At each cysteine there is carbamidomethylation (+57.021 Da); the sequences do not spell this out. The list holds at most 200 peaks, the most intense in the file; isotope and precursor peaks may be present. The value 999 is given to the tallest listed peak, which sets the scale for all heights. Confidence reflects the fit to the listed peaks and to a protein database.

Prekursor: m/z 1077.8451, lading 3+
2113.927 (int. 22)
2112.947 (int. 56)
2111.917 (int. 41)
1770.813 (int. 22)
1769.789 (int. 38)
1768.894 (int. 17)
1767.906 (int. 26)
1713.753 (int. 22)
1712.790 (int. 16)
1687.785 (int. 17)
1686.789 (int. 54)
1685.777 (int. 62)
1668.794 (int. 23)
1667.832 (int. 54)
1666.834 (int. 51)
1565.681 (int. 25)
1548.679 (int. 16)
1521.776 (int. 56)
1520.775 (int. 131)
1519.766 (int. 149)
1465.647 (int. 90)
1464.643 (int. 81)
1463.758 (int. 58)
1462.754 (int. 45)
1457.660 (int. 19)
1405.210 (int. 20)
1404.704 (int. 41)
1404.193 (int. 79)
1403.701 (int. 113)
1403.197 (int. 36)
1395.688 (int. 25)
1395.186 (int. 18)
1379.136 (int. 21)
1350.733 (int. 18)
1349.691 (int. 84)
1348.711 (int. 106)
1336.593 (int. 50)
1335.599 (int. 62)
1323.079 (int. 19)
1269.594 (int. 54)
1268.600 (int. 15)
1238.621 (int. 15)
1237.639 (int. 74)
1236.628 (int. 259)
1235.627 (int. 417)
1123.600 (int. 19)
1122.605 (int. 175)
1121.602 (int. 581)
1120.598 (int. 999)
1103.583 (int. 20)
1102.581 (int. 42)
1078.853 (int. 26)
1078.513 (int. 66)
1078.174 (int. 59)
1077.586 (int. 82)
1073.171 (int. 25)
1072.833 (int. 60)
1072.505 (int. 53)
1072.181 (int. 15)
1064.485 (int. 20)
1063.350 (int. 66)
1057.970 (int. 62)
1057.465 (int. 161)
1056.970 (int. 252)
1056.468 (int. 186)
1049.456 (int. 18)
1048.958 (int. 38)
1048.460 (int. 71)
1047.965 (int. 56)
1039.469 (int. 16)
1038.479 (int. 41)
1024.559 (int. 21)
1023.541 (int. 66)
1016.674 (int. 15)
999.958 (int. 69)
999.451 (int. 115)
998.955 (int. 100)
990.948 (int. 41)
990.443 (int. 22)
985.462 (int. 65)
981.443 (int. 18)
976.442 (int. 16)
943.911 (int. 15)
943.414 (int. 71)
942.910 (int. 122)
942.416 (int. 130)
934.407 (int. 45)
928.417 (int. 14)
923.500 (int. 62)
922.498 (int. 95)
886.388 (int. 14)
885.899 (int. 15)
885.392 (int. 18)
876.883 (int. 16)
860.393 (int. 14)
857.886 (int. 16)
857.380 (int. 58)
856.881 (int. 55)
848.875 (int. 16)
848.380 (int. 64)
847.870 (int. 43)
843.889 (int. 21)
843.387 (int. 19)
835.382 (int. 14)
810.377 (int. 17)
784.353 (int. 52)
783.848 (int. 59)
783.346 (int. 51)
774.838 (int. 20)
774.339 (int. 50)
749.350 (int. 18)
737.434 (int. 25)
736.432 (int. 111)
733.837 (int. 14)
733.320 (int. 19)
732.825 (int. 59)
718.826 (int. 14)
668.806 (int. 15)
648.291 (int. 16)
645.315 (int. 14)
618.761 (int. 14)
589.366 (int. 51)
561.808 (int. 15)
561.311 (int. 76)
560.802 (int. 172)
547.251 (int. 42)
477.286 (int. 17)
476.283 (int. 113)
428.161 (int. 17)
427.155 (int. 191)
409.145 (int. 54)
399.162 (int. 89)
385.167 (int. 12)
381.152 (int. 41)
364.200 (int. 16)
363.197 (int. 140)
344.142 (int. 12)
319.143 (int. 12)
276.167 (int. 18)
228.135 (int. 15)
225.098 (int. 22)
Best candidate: SDSHPPKEWGDVETFGNLDPTGEFIISTR (prob. 0.99)
Formula: C143H211N37O49
Theoretical neutral mass: 3230.5156 Da
Explained intensity: 82%
Protein: arginine kinase (NEZAVI_LOCUS9930, A0A9P0HFA5)
Taxon: Nezara viridula
Precursor neutral mass: 3230.513 Da
Stretches of unproven order: S1-H4, P5-K7, E8-W9, G10-D11, G22-E23, T28-R29
Ion assignments: y2+ at 276.167, y3+ at 363.197, y4+ at 476.283, y5+ at 589.366, y6+ at 736.432, y8+ at 922.498, y9+ at 1023.541, y10+ at 1120.598, y10++ at 560.802, y11+ at 1235.627, y12+ at 1348.711, y13+ at 1462.754, y14+ at 1519.766, y15+ at 1666.834, y16+ at 1767.906, y25++ at 1403.197, b4+ at 427.155, b7+ at 749.350, b9+ at 1064.485, b11++ at 618.761, b12+ at 1335.599, b13+ at 1464.643, b13++ at 732.825, b14+ at 1565.681, b14++ at 783.346, b15++ at 856.881, b16+ at 1769.789, b16++ at 885.392, b17++ at 942.416, b18++ at 998.955, b19+ at 2111.917, b19++ at 1056.468, y10-H2O+ at 1102.581, b4-H2O+ at 409.145, b8-H2O+ at 860.393, b14-NH3+ at 1548.679, b14-H2O++ at 774.339, b15-H2O++ at 847.870, b15-NH3++ at 848.380, b16-NH3++ at 876.883, b18-NH3++ at 990.443, b19-NH3++ at 1047.965, a4+ at 399.162, precursor-NH3+++ at 1072.181, internal-SH at 225.098, internal-NL at 228.135, internal-DVE at 344.142, y3+ M+1 at 364.200, b4+ M+1 at 428.161, y4+ M+1 at 477.286, b13++ M+1 at 733.320, y6+ M+1 at 737.434, b14-H2O++ M+1 at 774.838, b14++ M+1 at 783.848, b14++ M+2 at 784.353, b15-NH3++ M+1 at 848.875, b15++ M+1 at 857.380, b15++ M+2 at 857.886, b16++ M+1 at 885.899, y8+ M+1 at 923.500, b17++ M+1 at 942.910, b17++ M+2 at 943.414, b17++ M+3 at 943.911, b18-NH3++ M+1 at 990.948, b18++ M+1 at 999.451, b18++ M+2 at 999.958, b19-NH3++ M+1 at 1048.460, b19-NH3++ M+2 at 1048.958, b19-NH3++ M+3 at 1049.456, b19++ M+1 at 1056.970, b19++ M+2 at 1057.465, b19++ M+3 at 1057.970, y10-H2O+ M+1 at 1103.583, y10+ M+1 at 1121.602, y10+ M+2 at 1122.605, y10+ M+3 at 1123.600, y11+ M+1 at 1236.628, y11+ M+2 at 1237.639, b12+ M+1 at 1336.593, y25++ M+1 at 1403.701, y25++ M+2 at 1404.193, y25++ M+3 at 1404.704, y13+ M+1 at 1463.758, b13+ M+1 at 1465.647, y14+ M+1 at 1520.775, y14+ M+2 at 1521.776, y15+ M+1 at 1667.832

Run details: Sample from Nezara viridula. Recorded for this sample: material: salivary glands; sex and stage: mature female; extract: soluble protein extract, trypsin digest. Cleavage enzyme: trypsin. What were the spectra measured on? Q Exactive Plus.